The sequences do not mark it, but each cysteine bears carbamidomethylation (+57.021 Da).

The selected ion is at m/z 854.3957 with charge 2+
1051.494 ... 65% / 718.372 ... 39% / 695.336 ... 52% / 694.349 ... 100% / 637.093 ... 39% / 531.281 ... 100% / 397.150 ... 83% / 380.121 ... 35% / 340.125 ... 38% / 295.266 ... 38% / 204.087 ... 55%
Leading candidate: [-17.0265]-QNGGGFLDEIYPESAK
Confidence: probable, 90%
Mods: cyclisation to pyroglutamate on the N-terminus | Chemical formula: C76H110N18O27 | Calculated monoisotopic mass: 1706.7788 Da | Mass error: -1.1 ppm | Matched intensity: 65% | Protein: DNA, SC011 (AO090011000472, Q2U0E3) | Taxon: Aspergillus oryzae | Precursor neutral mass: 1706.777 Da | Residues whose order the peaks leave open: Q1-G4, F6-L7, D8-I10, P12-K16
Peak labels: b4 = 340.125, b5-NH3 = 380.121, b5 = 397.150, y5 = 531.281, y6 = 694.349, y9 = 1051.494

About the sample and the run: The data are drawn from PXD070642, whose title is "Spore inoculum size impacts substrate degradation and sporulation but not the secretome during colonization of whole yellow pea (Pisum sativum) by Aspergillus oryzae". The study's record names Lathyrus oleraceus and Aspergillus oryzae RIB40. The digest was prepared with trypsin. For these measurements the instrument was Orbitrap Exploris 480.